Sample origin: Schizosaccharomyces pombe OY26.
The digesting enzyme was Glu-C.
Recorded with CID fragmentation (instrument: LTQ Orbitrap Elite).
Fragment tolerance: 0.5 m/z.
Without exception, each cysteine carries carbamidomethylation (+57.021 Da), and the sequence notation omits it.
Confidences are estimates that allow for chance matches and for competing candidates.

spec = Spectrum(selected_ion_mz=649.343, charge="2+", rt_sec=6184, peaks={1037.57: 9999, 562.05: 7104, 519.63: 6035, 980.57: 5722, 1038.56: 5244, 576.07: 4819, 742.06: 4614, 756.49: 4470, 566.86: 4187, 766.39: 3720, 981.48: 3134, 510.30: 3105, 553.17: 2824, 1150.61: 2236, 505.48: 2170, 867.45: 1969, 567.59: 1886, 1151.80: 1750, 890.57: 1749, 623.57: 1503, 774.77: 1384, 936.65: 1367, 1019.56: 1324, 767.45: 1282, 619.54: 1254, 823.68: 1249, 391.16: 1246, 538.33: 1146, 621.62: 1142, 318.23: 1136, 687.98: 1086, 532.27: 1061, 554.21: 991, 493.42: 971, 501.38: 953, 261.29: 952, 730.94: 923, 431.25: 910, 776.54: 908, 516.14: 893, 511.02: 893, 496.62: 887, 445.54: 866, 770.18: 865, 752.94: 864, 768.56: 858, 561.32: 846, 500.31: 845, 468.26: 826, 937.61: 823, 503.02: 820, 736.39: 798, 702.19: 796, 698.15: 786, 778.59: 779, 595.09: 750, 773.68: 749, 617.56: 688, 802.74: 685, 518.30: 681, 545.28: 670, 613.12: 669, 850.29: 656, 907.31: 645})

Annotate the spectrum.
261.29: y2 +IE
318.23: y3 +G
431.25: y4 +L
532.27: y5 +T
391.16: b3 +FSR
538.33: b4 +F
766.39: b6 +LD
867.45: b7 +T
980.57: b8 +L
1037.57: b9 +G
850.29: b7-NH3
1019.56: b9-H2O
566.86: y10-H2O++ or b10-H2O++
576.07: y10++ or b10++
1150.61: y10 or b10
767.45: b6 isotope
981.48: b8 isotope
1038.56: b9 isotope

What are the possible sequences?
FSRFLDTLGIE
Posterior probability: 0.98
Other possibilities: -

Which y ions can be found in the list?
y2, y3, y4 and y5.

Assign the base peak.
m/z 1037.57 is labelled b9, which refers to the first 9 residues (FSRFLDTLG), charge 1+.